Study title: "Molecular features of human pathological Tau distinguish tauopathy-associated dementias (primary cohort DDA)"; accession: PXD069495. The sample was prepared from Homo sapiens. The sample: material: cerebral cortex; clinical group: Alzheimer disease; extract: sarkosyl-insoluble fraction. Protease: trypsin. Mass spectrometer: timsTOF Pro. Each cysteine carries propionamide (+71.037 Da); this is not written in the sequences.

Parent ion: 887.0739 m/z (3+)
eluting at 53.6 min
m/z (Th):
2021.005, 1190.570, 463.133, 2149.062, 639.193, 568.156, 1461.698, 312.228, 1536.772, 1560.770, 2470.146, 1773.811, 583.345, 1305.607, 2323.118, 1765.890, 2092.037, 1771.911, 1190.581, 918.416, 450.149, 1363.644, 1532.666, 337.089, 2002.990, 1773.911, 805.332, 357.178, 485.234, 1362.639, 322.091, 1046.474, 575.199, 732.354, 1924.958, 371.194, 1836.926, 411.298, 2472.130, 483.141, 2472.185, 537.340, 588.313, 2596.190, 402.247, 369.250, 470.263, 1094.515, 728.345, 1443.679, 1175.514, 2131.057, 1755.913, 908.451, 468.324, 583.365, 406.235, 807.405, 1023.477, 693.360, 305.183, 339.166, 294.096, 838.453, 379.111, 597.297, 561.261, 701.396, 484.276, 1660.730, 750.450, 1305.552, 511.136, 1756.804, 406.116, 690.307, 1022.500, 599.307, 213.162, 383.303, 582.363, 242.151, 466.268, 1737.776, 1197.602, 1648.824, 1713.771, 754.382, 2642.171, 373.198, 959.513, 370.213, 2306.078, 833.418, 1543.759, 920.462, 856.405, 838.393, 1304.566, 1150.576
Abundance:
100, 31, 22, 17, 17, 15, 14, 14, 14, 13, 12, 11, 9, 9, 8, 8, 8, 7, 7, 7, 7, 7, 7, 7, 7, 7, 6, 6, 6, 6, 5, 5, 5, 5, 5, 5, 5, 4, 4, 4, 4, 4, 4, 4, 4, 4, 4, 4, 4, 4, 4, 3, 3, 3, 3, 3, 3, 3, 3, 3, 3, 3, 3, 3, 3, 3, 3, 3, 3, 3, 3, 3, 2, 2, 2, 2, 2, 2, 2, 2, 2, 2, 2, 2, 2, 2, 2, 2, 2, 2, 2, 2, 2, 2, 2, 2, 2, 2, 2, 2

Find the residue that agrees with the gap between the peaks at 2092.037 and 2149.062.
Taking the difference yields 57.025, in agreement with glycine (G), residue mass 57.021.

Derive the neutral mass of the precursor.
It comes to 2658.200 Da, via (m/z − 1.00728) × 3.

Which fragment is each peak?
402.247	y3 +QVR
588.313	y5 +AD
701.396	y6 +I
838.453	y7 +H
1536.772	y14
1765.890	y16 +TQ
1836.926	y17 +A
2021.005	y19 +PS
2092.037	y20 +A
2149.062	y21 +G
2323.118	y22 +C
2470.146	y23 +M(ox)
337.089	b2 +(ac)-M(ox)M(ox)
511.136	b3 +C
568.156	b4 +G
639.193	b5 +A
2002.990	y19-H2O
2131.057	y21-H2O
2306.078	y22-NH3
575.199	b5-CH4SO
483.141	a3
357.178	internal PSAT
379.111	internal M(ox)CG
450.149	internal M(ox)CGA
485.234	internal PSATQ

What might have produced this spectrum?
1) (ac)-M(ox)M(ox)CGAPSATQPATAETQHIADQVR (0.99)

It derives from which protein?
Cystatin-B (CSTB, P04080), residues 1 to 24.

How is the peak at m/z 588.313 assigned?
m/z 588.313 is labelled y5, which refers to the last 5 residues (ADQVR), charge 1+.

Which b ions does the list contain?
b2, b3, b4 and b5.

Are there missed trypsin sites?
Zero.